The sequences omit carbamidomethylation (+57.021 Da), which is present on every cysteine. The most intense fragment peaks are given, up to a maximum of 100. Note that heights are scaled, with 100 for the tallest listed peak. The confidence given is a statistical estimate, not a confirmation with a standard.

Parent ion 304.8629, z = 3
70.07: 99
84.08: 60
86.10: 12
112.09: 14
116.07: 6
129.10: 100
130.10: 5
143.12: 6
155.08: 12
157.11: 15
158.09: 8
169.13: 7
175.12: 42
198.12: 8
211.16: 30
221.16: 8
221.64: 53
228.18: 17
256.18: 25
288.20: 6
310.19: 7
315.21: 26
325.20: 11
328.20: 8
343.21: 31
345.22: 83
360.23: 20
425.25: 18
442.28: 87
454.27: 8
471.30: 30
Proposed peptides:
1. RVSKPGLR (very strong, 99%)
Chemical formula: C39H73N15O10; Monoisotopic mass: 911.5665 Da; Mass error: +0.4 ppm; Bond coverage: 6 of 7; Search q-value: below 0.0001; Source protein: Small ribosomal subunit protein uS8 (rpsH, P66632); Precursor neutral mass: 911.567 Da; Order taken from the database: R1-V2
Annotated peaks: 175.12: y1, 288.20: y2, 345.22: y3, 442.28: y4, 221.64: y4 2+, 256.18: b2, 343.21: b3, 471.30: b4, 157.11: y1-H2O, 158.09: y1-NH3, 328.20: y3-NH3, 425.25: y4-NH3, 325.20: b3-H2O, 454.27: b4-NH3, 228.18: a2, 315.21: a3, 155.08: int(PG), 70.07: P immonium, 84.08: K-NH3 immonium, 86.10: L/I immonium, 112.09: R-NH3 immonium

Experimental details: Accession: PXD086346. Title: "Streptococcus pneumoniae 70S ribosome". The sample was obtained from Streptococcus pneumoniae TIGR4. Sample details: strain: TIGR4; material: purified 70S ribosome; genotype: wild type; extract: in-gel trypsin digest, three gel slices. Protease used: trypsin. For these measurements the instrument was Q Exactive HF.